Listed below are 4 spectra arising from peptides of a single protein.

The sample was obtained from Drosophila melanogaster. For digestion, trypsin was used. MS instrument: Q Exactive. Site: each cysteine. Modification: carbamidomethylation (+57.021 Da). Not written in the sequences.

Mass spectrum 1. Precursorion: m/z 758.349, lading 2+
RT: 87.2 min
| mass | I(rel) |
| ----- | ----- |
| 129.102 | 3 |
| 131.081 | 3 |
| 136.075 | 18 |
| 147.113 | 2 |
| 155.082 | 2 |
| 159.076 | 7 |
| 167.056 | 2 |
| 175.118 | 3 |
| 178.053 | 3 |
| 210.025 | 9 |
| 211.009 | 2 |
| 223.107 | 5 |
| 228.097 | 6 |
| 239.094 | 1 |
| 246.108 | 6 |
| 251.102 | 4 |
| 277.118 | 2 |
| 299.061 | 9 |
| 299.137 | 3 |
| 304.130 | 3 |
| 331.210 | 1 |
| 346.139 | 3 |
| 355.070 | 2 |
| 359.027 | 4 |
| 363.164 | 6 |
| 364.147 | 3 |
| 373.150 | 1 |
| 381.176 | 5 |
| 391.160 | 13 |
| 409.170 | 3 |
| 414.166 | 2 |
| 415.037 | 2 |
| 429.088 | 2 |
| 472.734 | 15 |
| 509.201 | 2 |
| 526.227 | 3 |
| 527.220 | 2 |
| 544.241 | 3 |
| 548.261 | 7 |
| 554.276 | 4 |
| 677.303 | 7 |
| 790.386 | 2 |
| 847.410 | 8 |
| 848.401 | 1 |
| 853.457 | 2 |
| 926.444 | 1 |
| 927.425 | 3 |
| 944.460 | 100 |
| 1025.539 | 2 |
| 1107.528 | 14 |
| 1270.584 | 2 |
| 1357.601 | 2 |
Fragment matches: 175.118 (y1 +R), 331.210 (y3 +GV), 548.261 (y5 +GC), 677.303 (y6 +E), 790.386 (y7 +I), 847.410 (y8 +G), 944.460 (y9 +P), 472.734 (y9 2+), 1107.528 (y10 +Y), 1270.584 (y11 +Y), 159.076 (b2 +SA), 246.108 (b3 +S), 409.170 (b4 +Y), 926.444 (y9-H2O), 927.425 (y9-NH3), 228.097 (b3-H2O), 391.160 (b4-H2O), 131.081 (a2), 381.176 (a4), 155.082 (int PG), 223.107 (int SY-CO), 251.102 (int SY), 414.166 (int SYY), 136.075 (Imm-Y)
Interpretation: SASYYPGIEGCGVR, probability 99%

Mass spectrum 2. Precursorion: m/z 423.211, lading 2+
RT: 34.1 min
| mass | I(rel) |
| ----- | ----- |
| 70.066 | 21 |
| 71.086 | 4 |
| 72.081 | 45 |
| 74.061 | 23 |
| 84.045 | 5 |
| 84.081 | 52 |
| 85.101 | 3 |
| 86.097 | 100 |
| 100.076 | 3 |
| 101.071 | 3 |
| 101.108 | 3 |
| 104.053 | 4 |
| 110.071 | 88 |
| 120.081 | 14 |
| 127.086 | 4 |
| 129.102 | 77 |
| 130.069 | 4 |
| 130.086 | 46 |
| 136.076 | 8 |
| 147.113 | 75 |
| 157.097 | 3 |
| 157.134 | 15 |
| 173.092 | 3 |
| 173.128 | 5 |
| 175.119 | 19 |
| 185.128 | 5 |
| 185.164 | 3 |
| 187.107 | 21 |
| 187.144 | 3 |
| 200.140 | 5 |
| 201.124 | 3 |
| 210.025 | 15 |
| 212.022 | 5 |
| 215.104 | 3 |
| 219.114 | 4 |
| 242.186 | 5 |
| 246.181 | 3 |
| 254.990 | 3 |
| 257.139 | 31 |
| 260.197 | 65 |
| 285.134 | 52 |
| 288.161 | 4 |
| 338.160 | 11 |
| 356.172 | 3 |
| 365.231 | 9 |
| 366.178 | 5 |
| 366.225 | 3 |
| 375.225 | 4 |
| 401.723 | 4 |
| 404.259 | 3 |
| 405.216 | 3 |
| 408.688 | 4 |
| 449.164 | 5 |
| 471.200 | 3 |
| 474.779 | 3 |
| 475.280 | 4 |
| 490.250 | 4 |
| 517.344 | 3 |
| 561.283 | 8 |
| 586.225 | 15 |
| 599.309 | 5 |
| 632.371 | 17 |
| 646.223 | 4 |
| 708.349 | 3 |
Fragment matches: 147.113 (y1 +K), 260.197 (y2 +I), 375.225 (y3 +D), 490.250 (y4 +N[Deamidated]), 561.283 (y5 +A), 708.349 (y6 +F), 285.134 (b2 +HF), 356.172 (b3 +A), 471.200 (b4 +N[Deamidated]), 586.225 (b5 +D), 129.102 (y1-H2O), 130.086 (y1-NH3), 242.186 (y2-H2O), 338.160 (b3-H2O), 257.139 (a2), 219.114 (int FA), 449.164 (int FAN[Deamidated]D), 84.081 (Imm-K-NH3), 86.097 (Imm-L/I), 101.108 (Imm-K), 110.071 (Imm-H), 120.081 (Imm-F)
Interpretation: HFAN[Deamidated]DIK, probability 99%

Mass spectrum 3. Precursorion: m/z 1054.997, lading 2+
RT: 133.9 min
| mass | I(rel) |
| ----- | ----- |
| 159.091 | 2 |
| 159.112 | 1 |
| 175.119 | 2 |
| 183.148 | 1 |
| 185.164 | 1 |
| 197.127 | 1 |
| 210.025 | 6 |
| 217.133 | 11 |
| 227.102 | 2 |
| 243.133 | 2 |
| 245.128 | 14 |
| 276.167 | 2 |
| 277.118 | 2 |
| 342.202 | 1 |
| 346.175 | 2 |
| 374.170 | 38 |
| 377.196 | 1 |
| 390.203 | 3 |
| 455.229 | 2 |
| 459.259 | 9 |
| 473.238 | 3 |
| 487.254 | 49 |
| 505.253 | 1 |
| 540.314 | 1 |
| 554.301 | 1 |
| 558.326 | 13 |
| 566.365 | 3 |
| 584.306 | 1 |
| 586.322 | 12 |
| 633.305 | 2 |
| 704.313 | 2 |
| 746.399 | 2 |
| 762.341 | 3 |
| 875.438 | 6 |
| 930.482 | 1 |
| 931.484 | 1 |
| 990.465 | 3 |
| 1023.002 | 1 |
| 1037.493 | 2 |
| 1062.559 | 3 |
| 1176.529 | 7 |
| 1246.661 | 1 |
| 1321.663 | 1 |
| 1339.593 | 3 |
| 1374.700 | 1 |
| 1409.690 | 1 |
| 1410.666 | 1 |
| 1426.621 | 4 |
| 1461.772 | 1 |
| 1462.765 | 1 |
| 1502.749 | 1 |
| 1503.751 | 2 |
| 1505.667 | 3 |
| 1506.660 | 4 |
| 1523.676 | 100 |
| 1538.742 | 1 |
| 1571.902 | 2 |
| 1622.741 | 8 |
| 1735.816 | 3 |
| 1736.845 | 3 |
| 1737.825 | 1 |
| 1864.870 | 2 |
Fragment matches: 175.119 (y1 +R), 377.196 (y3 +AM), 505.253 (y4 +Q), 746.399 (y6 +LQ), 875.438 (y7 +E), 990.465 (y8 +D), 1176.529 (y10 +GE), 1339.593 (y11 +Y), 1426.621 (y12 +S), 1523.676 (y13 +P), 762.341 (y13 2+), 1622.741 (y14 +V), 1735.816 (y15 +L), 1864.870 (y16 +E), 245.128 (b2 +PF), 374.170 (b3 +E), 487.254 (b4 +L), 586.322 (b5 +V), 1505.667 (y13-H2O), 1506.660 (y13-NH3), 217.133 (a2), 346.175 (a3), 459.259 (a4), 558.326 (a5), 197.127 (int VP), 243.133 (int EL), 277.118 (int FE), 342.202 (int ELV), 390.203 (int FEL)
Interpretation: PFELVPSYGEDELQQAMR, probability 99%

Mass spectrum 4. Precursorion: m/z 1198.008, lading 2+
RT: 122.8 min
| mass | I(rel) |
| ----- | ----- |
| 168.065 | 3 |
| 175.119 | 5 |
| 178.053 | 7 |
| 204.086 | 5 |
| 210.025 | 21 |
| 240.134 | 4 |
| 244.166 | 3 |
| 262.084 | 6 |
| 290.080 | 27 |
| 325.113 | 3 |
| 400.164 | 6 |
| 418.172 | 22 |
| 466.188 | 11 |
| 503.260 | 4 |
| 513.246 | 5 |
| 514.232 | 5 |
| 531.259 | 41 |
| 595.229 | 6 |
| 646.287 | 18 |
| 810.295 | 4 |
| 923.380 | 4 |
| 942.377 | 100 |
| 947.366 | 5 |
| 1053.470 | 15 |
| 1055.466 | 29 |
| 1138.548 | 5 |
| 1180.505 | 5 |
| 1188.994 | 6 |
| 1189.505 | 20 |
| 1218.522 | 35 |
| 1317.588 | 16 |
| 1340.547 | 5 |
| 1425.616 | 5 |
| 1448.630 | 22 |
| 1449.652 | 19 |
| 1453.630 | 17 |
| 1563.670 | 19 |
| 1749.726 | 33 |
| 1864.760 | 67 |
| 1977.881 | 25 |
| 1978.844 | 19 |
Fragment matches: 175.119 (y1 +R), 466.188 (y3 +MC), 595.229 (y4 +E), 942.377 (y7 +PSY), 1055.466 (y8 +L), 1218.522 (y9 +Y), 1317.588 (y10 +V), 1448.630 (y11 +M), 1563.670 (y12 +D), 1749.726 (y14 +GE), 1864.760 (y15 +N[Deamidated]), 1053.470 (y17 2+ +KI), 290.080 (b2 +CE), 418.172 (b3 +K), 531.259 (b4 +I), 646.287 (b5 +N[Deamidated]), 947.366 (b8 +GED), 1340.547 (b11 +MVY), 1453.630 (b12 +L), 400.164 (b3-H2O), 513.246 (b4-H2O), 514.232 (b4-NH3), 262.084 (a2), 503.260 (a4), 1188.994 (prec-H2O 2+), 1189.505 (prec-NH3 2+)
Interpretation: CEKIN[Deamidated]GEDMVYLPSYEMCR, probability 99%

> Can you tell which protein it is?
Protein smoothened (smo, P91682).

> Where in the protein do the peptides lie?
CEKINGEDMVYLPSYEMCR (155-173), SASYYPGIEGCGVR (228-241), HFANDIK (454-460), PFELVPSYGEDELQQAMR (966-983).

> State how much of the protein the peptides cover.
58 of 1036 residues, which is 6%.